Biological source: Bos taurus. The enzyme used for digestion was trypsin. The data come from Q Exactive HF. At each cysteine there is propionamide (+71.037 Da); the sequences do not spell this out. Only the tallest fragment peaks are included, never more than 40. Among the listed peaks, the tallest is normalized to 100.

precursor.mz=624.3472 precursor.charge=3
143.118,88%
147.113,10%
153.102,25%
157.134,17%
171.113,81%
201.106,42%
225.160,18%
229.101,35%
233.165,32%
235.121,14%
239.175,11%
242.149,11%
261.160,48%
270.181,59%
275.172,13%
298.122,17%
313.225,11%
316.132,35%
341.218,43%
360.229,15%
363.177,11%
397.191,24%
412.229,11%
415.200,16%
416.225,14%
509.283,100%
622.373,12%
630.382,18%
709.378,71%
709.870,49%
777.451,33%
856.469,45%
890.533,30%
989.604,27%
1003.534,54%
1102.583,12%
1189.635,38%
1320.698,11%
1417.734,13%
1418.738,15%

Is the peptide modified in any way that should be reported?
The answer is no.

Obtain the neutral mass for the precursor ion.
It is 1870.020 Da, since (m/z − 1.00728) × 3 gives that value.

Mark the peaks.
147.113 is y1 +K, 275.172 is y2 +Q, 412.229 is y3 +H, 509.283 is y4 +P, 622.373 is y5 +L, 856.469 is y7 +FS, 1003.534 is y8 +F, 1189.635 is y10 +SV, 1417.734 is y12 +PM, 709.378 is y12++, 171.113 is b2 +GL, 270.181 is b3 +V, 341.218 is b4 +A, 153.102 is b2-H2O, 143.118 is a2, 313.225 is a4, 201.106 is internal PM-CO, 229.101 is internal PM, 235.121 is internal PH, 298.122 is internal PMS-H2O, 316.132 is internal PMS, 363.177 is internal PHQ, 415.200 is internal PMSV, 1418.738 is y12 isotope

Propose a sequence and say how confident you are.
- GLVAIPMSVFFSLPHQK - high, 99%

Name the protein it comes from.
Aminotransferase class I/classII large domain-containing protein (KYAT1, A0AAA9S197), residues 375 to 391; number of other genes with the same peptide: 1.

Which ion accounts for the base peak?
The peak at m/z 509.283 is y4: the last 4 residues (PHQK), charge 1+.

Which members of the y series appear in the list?
y1, y2, y3, y4, y5, y7, y8, y10 and y12.